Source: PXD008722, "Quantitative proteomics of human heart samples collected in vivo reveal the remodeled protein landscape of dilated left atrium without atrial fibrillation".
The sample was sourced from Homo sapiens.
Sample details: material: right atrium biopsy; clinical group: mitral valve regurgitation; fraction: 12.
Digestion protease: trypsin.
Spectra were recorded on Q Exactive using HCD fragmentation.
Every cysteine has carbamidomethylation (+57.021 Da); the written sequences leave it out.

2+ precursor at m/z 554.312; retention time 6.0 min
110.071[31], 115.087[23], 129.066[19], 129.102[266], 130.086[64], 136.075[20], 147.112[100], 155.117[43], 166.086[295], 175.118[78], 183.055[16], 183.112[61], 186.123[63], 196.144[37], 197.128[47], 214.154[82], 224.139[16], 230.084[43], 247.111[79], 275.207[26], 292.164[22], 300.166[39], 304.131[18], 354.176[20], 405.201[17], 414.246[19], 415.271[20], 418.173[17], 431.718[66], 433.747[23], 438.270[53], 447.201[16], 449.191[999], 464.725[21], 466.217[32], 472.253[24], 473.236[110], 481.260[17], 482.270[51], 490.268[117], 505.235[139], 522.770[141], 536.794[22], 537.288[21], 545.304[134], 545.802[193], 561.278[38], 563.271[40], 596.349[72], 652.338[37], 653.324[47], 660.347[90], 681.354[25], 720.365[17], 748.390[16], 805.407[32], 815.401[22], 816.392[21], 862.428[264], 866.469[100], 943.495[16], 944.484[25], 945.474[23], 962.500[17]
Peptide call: QIGKQDYKK, confident
Mods: none; Formula: C49H82N14O15; Matched intensity: 28%; Cleavages seen: 5 of 8; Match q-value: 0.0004; Protein match: Triple QxxK/R motif-containing protein (TRIQK, Q629K1); Location: 19-27; Taxon: Homo sapiens; Precursor neutral mass: 1106.609 Da
What each peak is: 129.102: y1-H2O | 130.086: y1-NH3 | 136.075: imm. Y | 147.112: y1 | 214.154: a2 | 224.139: b2-H2O | 275.207: y2 | 438.270: y3 | 472.253: b8-H2O(2+) | 481.260: b8(2+) | 545.304: precursor-H2O(2+) | 545.802: precursor-NH3(2+) | 652.338: b6-H2O | 653.324: b6-NH3 | 681.354: y5 | 815.401: b7-H2O | 816.392: b7-NH3 | 866.469: y7 | 943.495: b8-H2O | 944.484: b8-NH3